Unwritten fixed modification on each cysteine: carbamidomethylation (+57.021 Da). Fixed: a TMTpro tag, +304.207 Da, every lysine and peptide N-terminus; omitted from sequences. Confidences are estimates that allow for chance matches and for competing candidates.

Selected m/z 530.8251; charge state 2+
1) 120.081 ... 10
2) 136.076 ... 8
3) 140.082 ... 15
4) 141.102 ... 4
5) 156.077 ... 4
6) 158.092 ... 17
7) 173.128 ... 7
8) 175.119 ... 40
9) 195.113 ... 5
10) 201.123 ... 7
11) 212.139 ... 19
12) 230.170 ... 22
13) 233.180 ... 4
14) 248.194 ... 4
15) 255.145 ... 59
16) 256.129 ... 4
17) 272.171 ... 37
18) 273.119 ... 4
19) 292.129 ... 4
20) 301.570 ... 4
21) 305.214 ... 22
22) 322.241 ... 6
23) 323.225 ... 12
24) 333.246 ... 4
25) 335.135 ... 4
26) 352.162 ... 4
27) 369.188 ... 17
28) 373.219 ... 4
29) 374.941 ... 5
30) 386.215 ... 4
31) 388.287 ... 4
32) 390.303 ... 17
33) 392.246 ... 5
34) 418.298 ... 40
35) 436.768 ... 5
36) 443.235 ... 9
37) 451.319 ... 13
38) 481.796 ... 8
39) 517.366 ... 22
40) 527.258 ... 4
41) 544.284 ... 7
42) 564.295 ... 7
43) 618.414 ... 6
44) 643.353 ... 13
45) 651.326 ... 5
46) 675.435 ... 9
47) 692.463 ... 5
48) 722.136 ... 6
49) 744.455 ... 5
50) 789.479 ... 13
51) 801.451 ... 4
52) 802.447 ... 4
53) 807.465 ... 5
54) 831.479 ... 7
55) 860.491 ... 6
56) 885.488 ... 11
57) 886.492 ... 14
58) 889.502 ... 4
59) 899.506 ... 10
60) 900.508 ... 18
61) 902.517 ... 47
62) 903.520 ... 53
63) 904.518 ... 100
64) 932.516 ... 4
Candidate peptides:
1. IVTGNPR (tentative)
2. LVTGNPR (tentative)
Measured neutral mass: 1059.636 Da
Fragment assignments (best match):
- 175.119: y1
- 272.171: y2
- 386.215: y3
- 443.235: y4
- 544.284: y5
- 643.353: y6
- 418.298: b1
- 517.366: b2
- 618.414: b3
- 675.435: b4
- 789.479: b5
- 158.092: y1-17
- 255.145: y2-17
- 369.188: y3-17
- 527.258: y5-17
- 390.303: a1
- 273.119: TGN internal
- 305.214: whole tag

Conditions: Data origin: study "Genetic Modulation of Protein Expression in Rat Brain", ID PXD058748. The sample material stems from Rattus norvegicus. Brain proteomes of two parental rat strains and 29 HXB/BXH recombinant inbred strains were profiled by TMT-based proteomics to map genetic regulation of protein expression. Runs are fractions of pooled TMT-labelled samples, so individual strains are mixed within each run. The protein sample was treated with trypsin for digestion. Note that the data were acquired on Orbitrap Fusion with HCD fragmentation.